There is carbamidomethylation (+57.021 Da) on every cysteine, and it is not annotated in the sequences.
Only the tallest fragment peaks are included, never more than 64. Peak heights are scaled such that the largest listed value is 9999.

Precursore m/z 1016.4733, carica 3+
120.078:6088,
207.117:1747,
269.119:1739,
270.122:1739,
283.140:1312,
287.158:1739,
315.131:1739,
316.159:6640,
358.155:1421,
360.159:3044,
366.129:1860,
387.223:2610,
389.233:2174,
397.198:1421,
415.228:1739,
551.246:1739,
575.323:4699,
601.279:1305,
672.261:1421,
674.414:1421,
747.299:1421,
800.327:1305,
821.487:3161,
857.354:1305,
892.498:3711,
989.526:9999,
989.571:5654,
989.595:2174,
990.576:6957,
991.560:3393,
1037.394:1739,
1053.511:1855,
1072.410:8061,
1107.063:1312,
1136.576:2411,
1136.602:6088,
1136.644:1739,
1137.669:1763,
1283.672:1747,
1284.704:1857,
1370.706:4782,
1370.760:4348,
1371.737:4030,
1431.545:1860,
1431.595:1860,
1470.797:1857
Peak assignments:
* 575.323 = y4
* 892.498 = y7
* 989.571 = y8
* 1136.644 = y9
* 1283.672 = y10
* 1370.706 = y11
* 1431.545 = b15
* 269.119 = internal PGN
* 316.159 = internal FPA
* 415.228 = internal PAFV
* 120.078 = imm(F)
* 990.576 = y8 M+1
Candidates, best first:
1) ANSSPGNNSVDDSADFVSFFPAFVWTLR (confidence 0.90)
Matched intensity: 35%
Backbone bonds with an ion: 7 of 27
From protein: Guanylate-binding protein 2 (GBP2, P32456)
Location: 154-181
Protein's organism: Homo sapiens
Order taken from the database: A1-D15, F16-V17, A22-V24, W25-R28

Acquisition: This one is from Homo sapiens. Digested with trypsin. Run on TripleTOF 5600.